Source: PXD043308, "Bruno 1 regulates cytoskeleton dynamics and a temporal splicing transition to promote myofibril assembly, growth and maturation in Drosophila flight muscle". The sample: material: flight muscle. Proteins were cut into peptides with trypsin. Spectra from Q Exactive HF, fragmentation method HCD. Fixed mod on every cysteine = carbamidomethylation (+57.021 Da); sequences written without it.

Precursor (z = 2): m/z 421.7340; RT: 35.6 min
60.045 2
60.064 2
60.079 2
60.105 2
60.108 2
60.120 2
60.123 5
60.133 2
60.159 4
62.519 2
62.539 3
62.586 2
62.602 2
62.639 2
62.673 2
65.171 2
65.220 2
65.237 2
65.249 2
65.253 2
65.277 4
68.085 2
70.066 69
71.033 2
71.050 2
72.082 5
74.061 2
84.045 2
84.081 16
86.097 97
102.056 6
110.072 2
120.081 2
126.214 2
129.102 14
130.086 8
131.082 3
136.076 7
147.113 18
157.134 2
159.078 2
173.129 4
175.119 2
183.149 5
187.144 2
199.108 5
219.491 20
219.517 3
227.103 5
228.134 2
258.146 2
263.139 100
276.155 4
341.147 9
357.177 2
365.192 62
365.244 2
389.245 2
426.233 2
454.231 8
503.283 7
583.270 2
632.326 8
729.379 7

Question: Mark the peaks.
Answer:
- 147.113: y1 +K
- 276.155: y2 +E
- 389.245: y3 +L
- 503.283: y4 +N
- 632.326: y5 +E
- 729.379: y6 +P
- 365.192: y6++
- 454.231: b4
- 129.102: y1-H2O
- 130.086: y1-NH3
- 258.146: y2-H2O
- 183.149: a2
- 426.233: a4
- 199.108: internal-PE-CO
- 227.103: internal-PE
- 228.134: internal-NL
- 341.147: internal-PEN
- 357.177: internal-ENL
- 583.270: internal-PENLE
- 70.066: imm(P)
- 84.045: imm(E-H2O)
- 84.081: imm(K-NH3)
- 86.097: imm(L/I)
- 102.056: imm(E)

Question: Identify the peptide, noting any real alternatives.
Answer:
  LPENLEK [99%]